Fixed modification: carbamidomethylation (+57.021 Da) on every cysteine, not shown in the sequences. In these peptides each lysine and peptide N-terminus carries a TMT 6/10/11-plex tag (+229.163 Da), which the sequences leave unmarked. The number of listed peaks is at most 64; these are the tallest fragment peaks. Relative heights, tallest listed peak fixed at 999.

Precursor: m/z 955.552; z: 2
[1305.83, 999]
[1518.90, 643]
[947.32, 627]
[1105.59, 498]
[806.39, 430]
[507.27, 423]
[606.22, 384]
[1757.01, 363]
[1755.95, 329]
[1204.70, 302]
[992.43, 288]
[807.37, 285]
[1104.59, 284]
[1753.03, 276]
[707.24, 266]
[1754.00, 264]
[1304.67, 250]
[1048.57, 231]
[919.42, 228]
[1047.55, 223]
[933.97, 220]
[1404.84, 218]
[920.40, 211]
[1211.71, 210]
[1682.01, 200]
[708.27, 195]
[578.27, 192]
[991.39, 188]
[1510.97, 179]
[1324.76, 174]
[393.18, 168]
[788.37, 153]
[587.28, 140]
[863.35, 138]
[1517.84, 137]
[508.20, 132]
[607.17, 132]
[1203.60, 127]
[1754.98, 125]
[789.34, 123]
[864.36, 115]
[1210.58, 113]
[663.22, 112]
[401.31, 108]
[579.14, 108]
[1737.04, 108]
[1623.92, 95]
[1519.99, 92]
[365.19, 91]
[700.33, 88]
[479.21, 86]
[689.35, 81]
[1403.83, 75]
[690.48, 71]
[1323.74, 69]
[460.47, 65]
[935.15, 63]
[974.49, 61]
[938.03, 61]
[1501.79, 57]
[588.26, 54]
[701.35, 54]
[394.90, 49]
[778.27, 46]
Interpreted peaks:
a1	365.19
b1	393.18
y3	401.31
a2	479.21
b2	507.27
b2+i	508.20
a3	578.27
y5	587.28
b3	606.22
b3+i	607.17
b4-H2O	689.35
y6	700.33
b4	707.24
a5	778.27
b5-H2O	788.37
b5	806.39
b5+i	807.37
y7	863.35
b6	919.42
parent-NH3(2+)	947.32
y8-NH3	974.49
y8	991.39
b7	1047.55
y9	1104.59
y10	1203.60
b8	1210.58
y11	1304.67
b9	1323.74
y12	1403.83
y13	1517.84
Assignment: YNVTVIQYIGELLR, very strong, 99%
Molecular formula: C86[13C]4H145N20[15N]O24
Monoisotopic mass: 1909.0876 Da
Intensity explained: 44%
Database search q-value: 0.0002
Source protein: Long-chain fatty acid transport protein 2 (Slc27a2, O35488)
Location: 304-317
Order taken from the database: G10-E11, L12-R14

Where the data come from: Taxon: Mus musculus. Recorded for this sample: material: liver; strain: Collaborative Cross inbred strains (mixed); mixed: 10 Collaborative Cross mice of both sexes plus pooled reference channel. The sample was digested using trypsin. Fragmentation by CID; spectra measured on Orbitrap Fusion Lumos. Fragment masses are of low resolution, good to about 0.5 m/z.